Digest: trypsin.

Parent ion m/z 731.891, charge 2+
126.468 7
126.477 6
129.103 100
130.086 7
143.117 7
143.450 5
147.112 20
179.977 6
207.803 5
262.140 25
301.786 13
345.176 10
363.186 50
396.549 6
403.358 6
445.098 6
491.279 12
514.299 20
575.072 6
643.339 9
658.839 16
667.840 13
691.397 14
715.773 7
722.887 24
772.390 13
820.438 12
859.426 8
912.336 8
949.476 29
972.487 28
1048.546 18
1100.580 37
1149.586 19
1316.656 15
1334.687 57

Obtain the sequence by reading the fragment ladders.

Neutral precursor mass: 1461.767 Da, from m/z 731.891 at charge 2+.

y series, C-terminal residue first, counted from water plus a proton (19.018):
y1 147.112: +128.094 = K
y2 262.140: +115.028 = D
y3 363.186: +101.046 = T
y4 491.279: +128.093 = K
y6 691.397: +200.118 = a gap that fits L/I + S, or T + V (order open)
y7 820.438: +129.041 = E
y8 949.476: +129.038 = E
y9 1048.546: +99.070 = V
y10 1149.586: +101.040 = T
From the end of the y ladder to the whole peptide (MH+): 313.19 = a stretch of undetermined residues

b-ion ladder, read starting at the N-terminus, from a single proton (1.007):
b 514.299: +513.292 = a stretch of undetermined residues
b 643.339: +129.040 = E
b 772.390: +129.051 = E
b 859.426: +87.036 = S

The complement of y 491.279 lies 113.08 from b 859.426: L/I

Partial sequence: <313.19>TVEESLKTDK. I and L are not distinguished.

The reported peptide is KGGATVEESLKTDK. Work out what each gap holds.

Gap 313.19 -> KGGA (313.175)
Its calculated mass is 1461.767 Da, and the precursor gives 1461.767.

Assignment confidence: 99%
Fragment ions:
- 129.103: y1-H2O
- 130.086: y1-NH3
- 147.112: y1
- 262.140: y2
- 345.176: y3-H2O
- 363.186: y3
- 491.279: y4
- 514.299: b6
- 643.339: b7
- 658.839: b13(2+)
- 667.840: y13(2+)
- 691.397: y6
- 722.887: precursor-H2O(2+)
- 772.390: b8
- 820.438: y7
- 859.426: b9
- 949.476: y8
- 972.487: b10
- 1048.546: y9
- 1100.580: b11
- 1149.586: y10
- 1316.656: b13
- 1334.687: y13